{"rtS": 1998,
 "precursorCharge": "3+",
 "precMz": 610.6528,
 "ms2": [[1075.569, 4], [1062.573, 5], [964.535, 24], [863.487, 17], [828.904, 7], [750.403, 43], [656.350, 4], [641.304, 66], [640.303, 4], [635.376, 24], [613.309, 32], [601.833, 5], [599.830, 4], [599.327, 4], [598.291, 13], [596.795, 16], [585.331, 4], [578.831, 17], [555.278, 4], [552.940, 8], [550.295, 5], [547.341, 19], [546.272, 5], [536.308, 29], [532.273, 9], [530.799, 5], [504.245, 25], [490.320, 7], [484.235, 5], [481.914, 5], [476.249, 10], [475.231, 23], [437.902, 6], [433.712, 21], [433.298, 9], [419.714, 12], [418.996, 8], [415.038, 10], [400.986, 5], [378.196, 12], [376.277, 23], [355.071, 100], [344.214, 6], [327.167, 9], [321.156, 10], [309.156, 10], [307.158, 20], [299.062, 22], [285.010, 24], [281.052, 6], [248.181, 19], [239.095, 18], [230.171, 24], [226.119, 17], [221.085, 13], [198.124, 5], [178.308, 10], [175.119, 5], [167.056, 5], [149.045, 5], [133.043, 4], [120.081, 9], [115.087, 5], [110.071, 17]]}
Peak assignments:
* 376.277 = y1 +K[TMT6plex]
* 536.308 = y2 +C[Carbamidomethyl]
* 635.376 = y3 +V
* 750.403 = y4 +D
* 863.487 = y5 +I
* 964.535 = y6 +T
* 344.214 = b1 +[TMT6plex]-N
* 504.245 = b2 +C[Carbamidomethyl]
* 641.304 = b3 +H
* 321.156 = b3(2+)
* 433.712 = b5(2+) +PQ
* 484.235 = b6(2+) +T
* 598.291 = b8(2+) +ID
* 1075.569 = y7-NH3
* 475.231 = b6-H2O(2+)
* 476.249 = a2
* 613.309 = a3
* 198.124 = PQ-CO internal
* 226.119 = PQ internal
* 309.156 = PQT-H2O internal
* 327.167 = PQT internal
* 555.278 = PQTID internal
* 110.071 = imm(H)
* 133.043 = imm(C(cam))
* 230.171 = intact tag
Ranked matches:
#1 [TMT6plex]-NC[Carbamidomethyl]HPQTIDVC[Carbamidomethyl]K[TMT6plex]	99%
Modified residues: a TMT 6/10/11-plex tag on the N-terminus, carbamidomethylation on C2, carbamidomethylation on C10 and a TMT 6/10/11-plex tag on K11
Molecular formula: C71[13C]8H130N20[15N]2O23S2
Theoretical neutral mass: 1828.9330 Da
Residues the ladder does not order: P4-Q5

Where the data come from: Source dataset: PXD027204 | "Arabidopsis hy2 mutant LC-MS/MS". Sampled organism(s): Arabidopsis thaliana. Sample conditions: strain: Col-4; material: seedlings; genotype: wild type; medium: half-strength Murashige and Skoog, 1% sucrose, agar; fraction: 5. Proteolytic enzyme: trypsin. Spectra were recorded on Orbitrap Fusion Lumos using HCD fragmentation.